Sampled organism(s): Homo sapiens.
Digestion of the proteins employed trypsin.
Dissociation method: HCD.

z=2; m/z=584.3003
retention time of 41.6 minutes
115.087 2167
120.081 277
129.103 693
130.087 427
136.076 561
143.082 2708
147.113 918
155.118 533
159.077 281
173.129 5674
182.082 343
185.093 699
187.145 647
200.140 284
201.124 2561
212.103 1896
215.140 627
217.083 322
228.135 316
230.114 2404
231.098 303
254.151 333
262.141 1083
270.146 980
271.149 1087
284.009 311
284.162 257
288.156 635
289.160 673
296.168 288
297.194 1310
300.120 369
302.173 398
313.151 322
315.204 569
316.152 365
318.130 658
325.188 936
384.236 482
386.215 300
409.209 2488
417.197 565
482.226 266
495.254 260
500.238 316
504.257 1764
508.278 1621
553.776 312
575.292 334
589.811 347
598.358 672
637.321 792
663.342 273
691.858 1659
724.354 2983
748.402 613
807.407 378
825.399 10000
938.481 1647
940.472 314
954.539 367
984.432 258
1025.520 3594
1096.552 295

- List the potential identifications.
  AASITSEVFN[Deamidated]K
Probability correct: 0.99

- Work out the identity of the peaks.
  825.40 y7, 173.13 int. SI-CO, 1025.52 y9, 724.35 y6, 143.08 b2, 201.12 int. SI, 409.21 y3, 230.11 b3, 115.09 a2, 212.10 b3-H2O, 504.26 y9-H2O(2+), 938.48 y8, 508.28 y4, 262.14 y2, 325.19 b4-H2O, 147.11 y1, 637.32 y5, 129.10 y1-H2O, 318.13 int. TSE, 187.15 int. IT-CO, 215.14 int. IT, 417.20 int. TSEV, 130.09 y1-NH3, 302.17 int. SIT, 300.12 int. TSE-H2O, 316.15 int. SEV, 575.29 prec-H2O(2+), 217.08 int. SE, 1096.55 y10, 159.08 int. AS, 120.08 immonium F, 284.16 int. SIT-H2O

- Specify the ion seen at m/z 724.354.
  Ion: y6. m/z: 724.354. Corresponds to the last 6 residues (SEVFNK), charge 1+.